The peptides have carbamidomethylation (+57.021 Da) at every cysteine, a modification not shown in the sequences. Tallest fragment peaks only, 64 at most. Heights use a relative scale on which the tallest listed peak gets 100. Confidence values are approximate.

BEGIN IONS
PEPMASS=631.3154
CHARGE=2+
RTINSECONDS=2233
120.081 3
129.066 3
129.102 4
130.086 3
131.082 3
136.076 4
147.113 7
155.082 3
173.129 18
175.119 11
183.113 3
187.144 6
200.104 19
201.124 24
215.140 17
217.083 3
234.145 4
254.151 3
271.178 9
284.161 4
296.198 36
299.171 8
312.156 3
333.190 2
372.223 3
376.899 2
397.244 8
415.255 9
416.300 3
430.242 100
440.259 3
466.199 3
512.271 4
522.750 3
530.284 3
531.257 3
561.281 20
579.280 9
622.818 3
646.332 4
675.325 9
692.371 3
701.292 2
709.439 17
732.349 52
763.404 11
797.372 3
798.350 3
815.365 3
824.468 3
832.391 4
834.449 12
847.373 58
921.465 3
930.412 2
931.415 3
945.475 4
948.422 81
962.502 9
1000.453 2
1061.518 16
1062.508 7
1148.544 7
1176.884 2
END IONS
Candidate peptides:
- LSITDGNMPGTR, secure
Formula: C51H88N16O19S | Calculated mass: 1260.6132 Da | Cleavages seen: 10 of 11 | Protein's organism: Homo sapiens | Observed mass: 1260.616 Da | Order taken from the database: G10-T11
Peak assignments: internal PG = 155.082, a2 = 173.129, y1 = 175.119, b2-18 = 183.113, internal IT-28 = 187.144, b2 = 201.124, internal IT = 215.140, internal TD = 217.083, b3-18 = 296.198, y3 = 333.190, b4-18 = 397.244, b4 = 415.255, y4 = 430.242, y9-17^2 = 466.199, b5-18 = 512.271, y10-17^2 = 522.750, b5 = 530.284, y10^2 = 531.257, y5 = 561.281, y6 = 675.325, y7 = 732.349, b8-17 = 815.365, b8 = 832.391, y8 = 847.373, y9-18 = 930.412, y9-18 M+1 = 931.415, y9 = 948.422, y10 = 1061.518, y11 = 1148.544

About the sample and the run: This sample is of Homo sapiens origin. Tandem mass spectra were obtained by HCD.